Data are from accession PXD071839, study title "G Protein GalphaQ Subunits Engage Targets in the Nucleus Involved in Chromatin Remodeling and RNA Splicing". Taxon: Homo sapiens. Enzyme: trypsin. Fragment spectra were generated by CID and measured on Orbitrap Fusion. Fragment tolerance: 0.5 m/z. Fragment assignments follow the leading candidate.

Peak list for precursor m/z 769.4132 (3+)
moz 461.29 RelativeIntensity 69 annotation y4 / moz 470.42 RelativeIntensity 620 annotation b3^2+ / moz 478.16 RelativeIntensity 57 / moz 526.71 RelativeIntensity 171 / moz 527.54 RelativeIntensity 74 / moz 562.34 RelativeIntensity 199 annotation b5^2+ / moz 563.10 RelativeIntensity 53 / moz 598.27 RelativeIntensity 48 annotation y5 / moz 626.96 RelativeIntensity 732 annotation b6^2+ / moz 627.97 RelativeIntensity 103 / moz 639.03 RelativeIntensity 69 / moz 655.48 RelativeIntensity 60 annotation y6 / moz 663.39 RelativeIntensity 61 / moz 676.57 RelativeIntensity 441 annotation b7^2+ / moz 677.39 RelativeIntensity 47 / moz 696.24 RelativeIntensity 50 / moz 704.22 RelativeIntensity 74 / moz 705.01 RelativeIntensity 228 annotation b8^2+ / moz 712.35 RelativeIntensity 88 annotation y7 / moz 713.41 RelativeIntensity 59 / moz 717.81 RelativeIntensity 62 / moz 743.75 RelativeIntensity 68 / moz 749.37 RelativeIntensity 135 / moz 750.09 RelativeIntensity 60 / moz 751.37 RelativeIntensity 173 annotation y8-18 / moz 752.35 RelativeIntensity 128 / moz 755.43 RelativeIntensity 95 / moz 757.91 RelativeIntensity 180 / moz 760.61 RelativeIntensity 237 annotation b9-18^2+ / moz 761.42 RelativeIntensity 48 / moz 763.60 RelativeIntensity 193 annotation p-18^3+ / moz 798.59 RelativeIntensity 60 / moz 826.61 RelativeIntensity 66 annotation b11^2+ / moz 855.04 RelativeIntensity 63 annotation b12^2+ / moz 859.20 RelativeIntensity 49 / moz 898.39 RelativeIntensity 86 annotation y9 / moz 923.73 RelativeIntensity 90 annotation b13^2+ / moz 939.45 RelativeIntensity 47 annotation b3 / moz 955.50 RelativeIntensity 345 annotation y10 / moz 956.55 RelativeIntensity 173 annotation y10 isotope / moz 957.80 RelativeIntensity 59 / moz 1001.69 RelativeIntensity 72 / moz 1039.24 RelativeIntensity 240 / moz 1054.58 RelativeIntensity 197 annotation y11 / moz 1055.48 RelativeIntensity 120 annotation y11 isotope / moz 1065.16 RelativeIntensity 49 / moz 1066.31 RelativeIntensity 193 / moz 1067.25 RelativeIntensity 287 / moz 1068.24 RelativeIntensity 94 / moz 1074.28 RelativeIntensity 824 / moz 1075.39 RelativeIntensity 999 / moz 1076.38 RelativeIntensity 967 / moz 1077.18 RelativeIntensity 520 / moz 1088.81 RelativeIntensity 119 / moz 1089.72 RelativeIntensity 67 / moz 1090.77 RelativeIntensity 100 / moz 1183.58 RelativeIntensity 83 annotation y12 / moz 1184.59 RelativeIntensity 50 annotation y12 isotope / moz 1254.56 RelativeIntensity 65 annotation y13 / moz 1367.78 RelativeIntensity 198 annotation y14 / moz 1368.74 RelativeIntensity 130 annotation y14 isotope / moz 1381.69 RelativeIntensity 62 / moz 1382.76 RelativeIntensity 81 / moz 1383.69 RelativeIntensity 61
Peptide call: (tmtpro)-SK(tmtpro)DLAEVGEGGGHSQAR (99%)
Mods: a TMTpro tag on the N-terminus and a TMTpro tag on K2
Calculated mass: 2305.2272 Da
Precursor mass error: -4.1 ppm
Protein match: 182 kDa tankyrase-1-binding protein (TNKS1BP1, Q9C0C2)
Location: 1235-1251
Protein's organism: Homo sapiens